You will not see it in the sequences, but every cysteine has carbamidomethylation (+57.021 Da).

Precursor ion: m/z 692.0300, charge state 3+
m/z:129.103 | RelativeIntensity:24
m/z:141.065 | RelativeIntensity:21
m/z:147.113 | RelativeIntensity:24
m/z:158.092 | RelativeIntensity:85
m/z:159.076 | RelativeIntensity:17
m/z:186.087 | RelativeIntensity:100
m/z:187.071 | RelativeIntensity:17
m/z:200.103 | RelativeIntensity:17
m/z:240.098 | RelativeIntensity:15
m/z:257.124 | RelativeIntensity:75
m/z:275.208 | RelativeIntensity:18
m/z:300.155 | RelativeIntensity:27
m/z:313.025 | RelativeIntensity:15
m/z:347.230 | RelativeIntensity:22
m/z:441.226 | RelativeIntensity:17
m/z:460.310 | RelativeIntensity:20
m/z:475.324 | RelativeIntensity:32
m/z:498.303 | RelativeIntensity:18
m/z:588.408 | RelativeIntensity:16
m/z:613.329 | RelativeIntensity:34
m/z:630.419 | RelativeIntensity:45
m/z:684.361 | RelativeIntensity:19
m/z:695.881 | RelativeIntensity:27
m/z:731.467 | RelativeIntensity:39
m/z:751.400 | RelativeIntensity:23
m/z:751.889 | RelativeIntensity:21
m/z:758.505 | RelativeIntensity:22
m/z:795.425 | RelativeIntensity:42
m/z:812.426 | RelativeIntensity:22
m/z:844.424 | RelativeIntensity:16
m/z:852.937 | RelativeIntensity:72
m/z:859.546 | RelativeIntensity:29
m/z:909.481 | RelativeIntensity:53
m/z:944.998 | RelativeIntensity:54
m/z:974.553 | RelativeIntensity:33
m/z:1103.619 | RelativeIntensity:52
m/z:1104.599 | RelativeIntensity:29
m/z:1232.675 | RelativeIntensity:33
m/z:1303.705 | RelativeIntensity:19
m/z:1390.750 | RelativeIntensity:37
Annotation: none made
Candidates, best first: none found

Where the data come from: Species: Homo sapiens. Digestion of the proteins employed trypsin. Note that fragmentation was by HCD.